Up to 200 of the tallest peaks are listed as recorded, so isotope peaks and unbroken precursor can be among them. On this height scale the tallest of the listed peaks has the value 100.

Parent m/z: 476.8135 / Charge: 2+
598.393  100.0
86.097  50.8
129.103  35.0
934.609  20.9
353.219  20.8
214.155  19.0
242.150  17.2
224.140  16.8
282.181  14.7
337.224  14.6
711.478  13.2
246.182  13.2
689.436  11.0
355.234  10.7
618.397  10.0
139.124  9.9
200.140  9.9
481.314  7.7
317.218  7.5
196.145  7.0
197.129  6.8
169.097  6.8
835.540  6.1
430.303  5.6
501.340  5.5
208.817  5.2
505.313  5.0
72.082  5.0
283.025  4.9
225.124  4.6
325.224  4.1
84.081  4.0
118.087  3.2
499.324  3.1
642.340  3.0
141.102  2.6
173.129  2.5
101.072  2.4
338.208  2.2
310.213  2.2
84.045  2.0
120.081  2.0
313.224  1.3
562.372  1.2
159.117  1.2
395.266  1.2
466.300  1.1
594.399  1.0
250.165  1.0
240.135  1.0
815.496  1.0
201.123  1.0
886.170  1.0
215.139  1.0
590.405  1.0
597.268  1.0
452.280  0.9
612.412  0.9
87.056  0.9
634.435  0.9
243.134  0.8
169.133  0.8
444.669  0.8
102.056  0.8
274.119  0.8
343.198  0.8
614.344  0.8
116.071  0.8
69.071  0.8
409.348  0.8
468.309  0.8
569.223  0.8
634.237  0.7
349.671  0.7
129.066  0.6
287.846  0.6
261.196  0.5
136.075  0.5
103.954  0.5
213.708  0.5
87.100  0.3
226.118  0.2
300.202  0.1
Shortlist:
1. QLIPALAKV 99%
Monoisotopic mass: 951.6117 Da
Precursor mass error: +0.8 ppm
Explained intensity: 74%
Bond coverage: 7 of 8
What each peak is: 72.082 (V immonium), 84.045 (Q-NH3 immonium), 84.081 (K-NH3 immonium), 86.097 (L/I immonium), 87.100 (L/I immonium iso1), 101.072 (a1), 118.087 (y1), 141.102 (internal PA-CO), 169.097 (internal PA), 200.140 (internal AK), 214.155 (a2), 224.140 (b2-H2O), 225.124 (b2-NH3), 242.150 (b2), 246.182 (y2), 282.181 (internal IPA), 313.224 (internal LAK), 317.218 (y3), 337.224 (b3-H2O), 338.208 (b3-NH3), 353.219 (internal PALA), 355.234 (b3), 395.266 (internal LIPA), 430.303 (y4), 481.314 (internal PALAK), 501.340 (y5), 505.313 (b5-H2O), 598.393 (y6), 618.397 (b6-H2O), 689.436 (b7-H2O), 711.478 (y7), 835.540 (b8)

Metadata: The sample material stems from Homo sapiens. The sample: material: ovarian tumor tissue; clinical group: high-grade serous ovarian carcinoma; extract: MHC class I immunoprecipitated peptides (W6/32). Data were acquired on peptides that had not been treated with a protease. The instrument used was Q Exactive HF.